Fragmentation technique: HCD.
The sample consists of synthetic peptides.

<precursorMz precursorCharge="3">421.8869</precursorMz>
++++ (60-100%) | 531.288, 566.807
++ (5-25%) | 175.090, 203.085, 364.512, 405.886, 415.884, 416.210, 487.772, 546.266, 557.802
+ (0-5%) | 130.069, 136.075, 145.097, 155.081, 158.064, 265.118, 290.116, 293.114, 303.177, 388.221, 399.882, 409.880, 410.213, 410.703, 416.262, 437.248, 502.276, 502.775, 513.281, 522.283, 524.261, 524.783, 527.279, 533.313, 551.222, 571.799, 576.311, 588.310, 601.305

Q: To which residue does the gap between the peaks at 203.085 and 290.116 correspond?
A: With a residue mass of 87.032, serine (S) matches the gap of 87.031.

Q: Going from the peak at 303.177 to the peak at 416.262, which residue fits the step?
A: Observed difference: 113.085. Matching residue: leucine or isoleucine (L/I). Residue mass: 113.084.

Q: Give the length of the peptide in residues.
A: 12 residues long.

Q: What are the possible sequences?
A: MASTSRDVIAGR
Certainty: confident

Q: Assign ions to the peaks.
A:
m/z 175.090: a2
m/z 203.085: b2
m/z 290.116: b3
m/z 303.177: y3
m/z 415.884: precursor-18^3+
m/z 416.210: precursor-17^3+
m/z 416.262: y4
m/z 437.248: y8^2+
m/z 487.772: y9^2+
m/z 522.283: y10-18^2+
m/z 531.288: y10^2+
m/z 557.802: y11-18^2+
m/z 566.807: y11^2+

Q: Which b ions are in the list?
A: b2 and b3.

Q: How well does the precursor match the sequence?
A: The theoretical m/z is 421.8873, which gives an error of -1.0 ppm.

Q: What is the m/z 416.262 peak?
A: The ion observed at m/z 416.262 is y4. It represents the last 4 residues (IAGR), charge 1+.

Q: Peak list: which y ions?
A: y3, y4, y8, y9, y10 and y11.